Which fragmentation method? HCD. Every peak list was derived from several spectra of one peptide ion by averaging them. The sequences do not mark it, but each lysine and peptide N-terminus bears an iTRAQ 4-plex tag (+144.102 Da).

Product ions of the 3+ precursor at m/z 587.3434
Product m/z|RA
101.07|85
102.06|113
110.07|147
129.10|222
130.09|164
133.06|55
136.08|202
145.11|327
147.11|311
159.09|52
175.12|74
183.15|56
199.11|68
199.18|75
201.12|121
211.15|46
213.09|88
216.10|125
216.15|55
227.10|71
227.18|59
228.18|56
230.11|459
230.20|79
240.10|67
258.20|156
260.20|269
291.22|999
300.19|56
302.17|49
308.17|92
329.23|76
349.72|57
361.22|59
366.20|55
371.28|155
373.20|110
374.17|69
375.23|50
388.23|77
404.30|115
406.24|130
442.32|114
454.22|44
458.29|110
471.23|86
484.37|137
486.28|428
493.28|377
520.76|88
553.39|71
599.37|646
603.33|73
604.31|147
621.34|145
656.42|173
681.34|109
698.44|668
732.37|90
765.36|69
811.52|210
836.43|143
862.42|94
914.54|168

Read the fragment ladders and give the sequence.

The neutral mass is 1759.008 Da for the 3+ precursor at m/z 587.3434.

Reading the y ions from the C-terminus, with water plus a proton (19.018) as the start:
y1 291.22: +272.20 = K(+144.10)
y2 406.24: +115.02 = D
y3 493.28: +87.04 = S
y4 621.34: +128.06 = Q
y6 836.43: +215.09 = a gap that fits N + T, or Q + S (order open)
MH+ exceeds the last y ion by 923.59, corresponding to residues not identified by this step

b series, N-terminal residue first, counted from a proton (1.007):
b2 373.20: +372.19 = a gap that fits M + P, or N + N, after taking off the terminal +144.10 (order open)
b3 486.28: +113.08 = L/I
b4 599.37: +113.09 = L/I
b5 698.44: +99.07 = V
b6 811.52: +113.08 = L/I

Between the cleavages of b 811.52 and y 836.43, by the precursor mass: 113.07 = L/I

Putting the steps together: <372.19>LLVLL<215.09>QSDK. This is not a full sequence. I and L are not distinguished.

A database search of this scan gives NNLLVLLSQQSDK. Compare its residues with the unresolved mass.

372.19: (itraq4)-NN, 372.188 by calculation
215.09: SQ, 215.091 by calculation
The peptide's calculated mass is 1759.008 Da.

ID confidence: very strong
Fragment annotation: 291.22: y_1+, 698.44: b_5+, 599.37: b_4+, 486.28: b_3+, 493.28: y_3+, 145.11: intact tag, 811.52: b_6+, 604.31: y_4-NH3+, 621.34: y_4+, 836.43: y_6+, 406.24: y_2+, 216.10: internal SQ, 201.12: internal LS, 458.29: a_3+, 373.20: b_2+, 732.37: y_5-NH3+, 101.07: imm Q, 388.23: y_2-H2O+, 199.18: internal LL-CO, 603.33: y_4-H2O+, 227.18: internal LL, 366.20: y_5-H2O++, 302.17: y_4-H2O++